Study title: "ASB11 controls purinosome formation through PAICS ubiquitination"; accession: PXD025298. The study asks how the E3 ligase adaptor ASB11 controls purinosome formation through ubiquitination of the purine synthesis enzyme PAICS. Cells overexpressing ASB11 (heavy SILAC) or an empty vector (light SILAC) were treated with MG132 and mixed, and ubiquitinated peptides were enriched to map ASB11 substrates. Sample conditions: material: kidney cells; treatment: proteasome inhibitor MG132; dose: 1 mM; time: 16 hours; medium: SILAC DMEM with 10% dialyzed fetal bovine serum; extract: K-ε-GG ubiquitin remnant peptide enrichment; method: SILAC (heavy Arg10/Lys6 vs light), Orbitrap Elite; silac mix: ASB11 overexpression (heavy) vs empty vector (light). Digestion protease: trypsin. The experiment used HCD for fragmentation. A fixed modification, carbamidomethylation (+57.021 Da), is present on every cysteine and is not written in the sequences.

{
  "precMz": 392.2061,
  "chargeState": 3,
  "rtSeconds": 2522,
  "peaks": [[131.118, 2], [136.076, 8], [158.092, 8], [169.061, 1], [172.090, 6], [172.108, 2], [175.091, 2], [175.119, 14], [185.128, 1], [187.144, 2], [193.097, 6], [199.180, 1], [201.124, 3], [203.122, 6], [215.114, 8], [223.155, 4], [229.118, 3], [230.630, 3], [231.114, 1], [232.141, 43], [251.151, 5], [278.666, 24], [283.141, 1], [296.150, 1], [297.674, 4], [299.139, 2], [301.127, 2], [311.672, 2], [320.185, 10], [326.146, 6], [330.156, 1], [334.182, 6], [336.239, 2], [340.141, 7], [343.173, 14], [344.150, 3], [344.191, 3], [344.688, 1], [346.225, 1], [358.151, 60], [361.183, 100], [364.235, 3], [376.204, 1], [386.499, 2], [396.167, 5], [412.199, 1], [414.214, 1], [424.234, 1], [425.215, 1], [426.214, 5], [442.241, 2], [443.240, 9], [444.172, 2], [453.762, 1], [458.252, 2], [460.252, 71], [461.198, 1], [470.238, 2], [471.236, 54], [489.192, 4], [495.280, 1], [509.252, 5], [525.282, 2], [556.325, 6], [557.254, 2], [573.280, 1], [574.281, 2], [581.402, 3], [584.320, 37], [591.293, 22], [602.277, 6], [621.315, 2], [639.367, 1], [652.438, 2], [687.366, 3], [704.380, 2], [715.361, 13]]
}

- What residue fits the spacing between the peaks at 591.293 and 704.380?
  The residue matching the gap of 113.087 is leucine or isoleucine (L/I), residue mass 113.084.

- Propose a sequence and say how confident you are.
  {"GYHIIMVEGR": 0.99}

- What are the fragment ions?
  {"y3": 361.183, "y4": 460.252, "b3": 358.151, "b4": 471.236, "y2": 232.141, "b5": 584.320, "y5": 591.293, "y1": 175.119, "y3-H2O": 343.173, "b6": 715.361, "a4": 443.240, "y2-NH3": 215.114, "immonium Y": 136.076, "y1-NH3": 158.092, "b3-H2O": 340.141, "a5": 556.325, "internal MV-CO": 203.122, "y3-H2O(2+)": 172.090, "a2": 193.097, "internal HI": 251.151, "internal HI-CO": 223.155, "a6": 687.366, "y4(2+)": 230.630, "internal HII": 364.235, "internal VE-CO": 201.124, "internal VE": 229.118, "internal YH": 301.127, "y4-H2O": 442.241, "y6": 704.380, "internal MV": 231.114, "a3": 330.156, "y5-H2O": 573.280, "internal YHI": 414.214, "y5(2+)": 296.150, "internal HIIM": 495.280}